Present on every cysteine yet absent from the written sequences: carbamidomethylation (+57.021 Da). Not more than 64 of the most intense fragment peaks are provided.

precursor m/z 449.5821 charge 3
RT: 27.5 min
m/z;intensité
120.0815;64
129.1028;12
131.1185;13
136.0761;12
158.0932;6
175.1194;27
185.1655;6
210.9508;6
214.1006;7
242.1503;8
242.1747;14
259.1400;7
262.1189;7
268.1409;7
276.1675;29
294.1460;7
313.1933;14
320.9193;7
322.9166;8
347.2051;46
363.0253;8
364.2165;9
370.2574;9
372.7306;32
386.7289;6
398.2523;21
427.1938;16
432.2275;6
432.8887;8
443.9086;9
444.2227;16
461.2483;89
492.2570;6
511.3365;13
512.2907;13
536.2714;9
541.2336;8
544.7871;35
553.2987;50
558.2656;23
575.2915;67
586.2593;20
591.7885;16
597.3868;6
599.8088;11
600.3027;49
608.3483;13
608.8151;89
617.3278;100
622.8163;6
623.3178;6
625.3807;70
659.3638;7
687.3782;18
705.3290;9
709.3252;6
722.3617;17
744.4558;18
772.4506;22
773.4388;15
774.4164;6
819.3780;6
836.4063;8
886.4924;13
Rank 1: [+43.0058]-VVRINFNNATR
Certainty: 0.99
Mods: carbamylation on the N-terminus; Calculated monoisotopic mass: 1345.7215 Da; Precursor mass error: +2.2 ppm; Matched intensity: 57%; Bonds covered: 9 of 10; Observed mass: 1345.724 Da
Matched peaks: 175.1194: y1, 276.1675: y2, 347.2051: y3, 461.2483: y4, 575.2915: y5, 722.3617: y6, 836.4063: y7, 553.2987: y9^2, 242.1503: b2, 398.2523: b3, 511.3365: b4, 625.3807: b5, 313.1933: b5^2, 772.4506: b6, 386.7289: b6^2, 886.4924: b7, 158.0932: y1-17, 259.1400: y2-17, 444.2227: y4-17, 558.2656: y5-17, 705.3290: y6-17, 819.3780: y7-17, 544.7871: y9-17^2, 608.3483: b5-17, 492.2570: b8-17^2, 370.2574: a3, 597.3868: a5, 744.4558: a6, 443.9086: parent-17^3, 262.1189: internal-NF, 120.0815: imm F

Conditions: Sample: Homo sapiens. How were the ions fragmented? By HCD.